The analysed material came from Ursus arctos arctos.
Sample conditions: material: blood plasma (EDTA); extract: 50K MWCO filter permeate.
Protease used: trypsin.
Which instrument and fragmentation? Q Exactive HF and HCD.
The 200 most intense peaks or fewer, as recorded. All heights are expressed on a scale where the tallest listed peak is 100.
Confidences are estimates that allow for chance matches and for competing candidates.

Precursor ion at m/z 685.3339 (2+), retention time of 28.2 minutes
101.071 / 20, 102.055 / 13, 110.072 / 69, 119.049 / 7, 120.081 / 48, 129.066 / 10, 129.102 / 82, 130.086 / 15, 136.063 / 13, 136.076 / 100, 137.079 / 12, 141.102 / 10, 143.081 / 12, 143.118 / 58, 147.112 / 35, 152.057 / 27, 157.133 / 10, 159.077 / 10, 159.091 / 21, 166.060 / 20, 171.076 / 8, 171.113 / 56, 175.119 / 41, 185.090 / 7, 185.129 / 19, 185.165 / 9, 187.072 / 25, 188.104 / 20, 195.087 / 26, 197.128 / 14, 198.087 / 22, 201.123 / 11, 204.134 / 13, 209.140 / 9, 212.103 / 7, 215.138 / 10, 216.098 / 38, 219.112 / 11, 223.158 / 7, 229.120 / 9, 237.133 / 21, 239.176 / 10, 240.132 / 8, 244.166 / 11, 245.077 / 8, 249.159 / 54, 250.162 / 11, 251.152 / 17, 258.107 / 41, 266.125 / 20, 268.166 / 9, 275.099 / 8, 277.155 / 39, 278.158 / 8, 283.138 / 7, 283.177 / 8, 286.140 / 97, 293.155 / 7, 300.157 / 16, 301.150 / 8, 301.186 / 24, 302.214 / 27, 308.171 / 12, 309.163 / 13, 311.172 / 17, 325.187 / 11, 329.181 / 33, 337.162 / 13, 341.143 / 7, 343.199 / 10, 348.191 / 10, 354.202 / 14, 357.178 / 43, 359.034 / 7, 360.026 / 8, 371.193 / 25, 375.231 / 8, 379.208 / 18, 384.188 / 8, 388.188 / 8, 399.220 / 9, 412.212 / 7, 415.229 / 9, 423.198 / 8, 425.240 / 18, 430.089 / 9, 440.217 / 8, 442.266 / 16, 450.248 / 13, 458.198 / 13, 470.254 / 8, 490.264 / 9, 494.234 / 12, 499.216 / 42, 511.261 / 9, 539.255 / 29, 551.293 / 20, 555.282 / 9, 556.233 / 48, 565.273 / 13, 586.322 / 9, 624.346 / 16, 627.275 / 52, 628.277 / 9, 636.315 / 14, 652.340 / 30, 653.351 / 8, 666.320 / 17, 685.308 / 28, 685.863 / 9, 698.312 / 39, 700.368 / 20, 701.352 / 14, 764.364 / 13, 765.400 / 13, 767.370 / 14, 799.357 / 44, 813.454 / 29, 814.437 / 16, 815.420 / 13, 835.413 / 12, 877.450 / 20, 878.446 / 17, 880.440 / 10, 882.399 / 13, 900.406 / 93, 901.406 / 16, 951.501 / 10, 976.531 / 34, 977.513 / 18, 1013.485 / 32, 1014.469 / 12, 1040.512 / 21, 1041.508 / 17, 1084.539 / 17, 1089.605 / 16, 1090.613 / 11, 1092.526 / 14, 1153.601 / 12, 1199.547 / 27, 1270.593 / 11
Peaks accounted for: 499.22 -> y4, 556.23 -> y5 +G, 627.28 -> y6 +A, 698.31 -> y7 +A, 799.36 -> y8 +T, 900.41 -> y9 +T, 1013.49 -> y10 +L, 1084.54 -> y11 +A, 1199.55 -> y12 +D, 1270.59 -> y13 +A, 171.11 -> b2 +VA, 286.14 -> b3 +D, 357.18 -> b4 +A, 814.44 -> b9, 882.40 -> y9-H2O, 143.12 -> a2, 329.18 -> a4, 258.11 -> internal ADA, 266.13 -> internal AGH, 300.16 -> internal DAL, 301.15 -> internal TAAG, 308.17 -> internal GHL, 337.16 -> internal AAGH, 371.19 -> internal ADAL, 379.21 -> internal AGHL, 423.20 -> internal GHLD, 110.07 -> immonium H, 628.28 -> y6 M+1, 901.41 -> y9 M+1
Top hit: VADALTTAAGHLDD
Estimated confidence: near certain
Not ruled out: none found
Theoretical neutral mass: 1368.6521 Da; Mass error: +0.8 ppm; Share of listed intensity explained: 35%; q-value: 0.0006; Measured neutral mass: 1368.653 Da; Residues the ladder does not order: H11-D14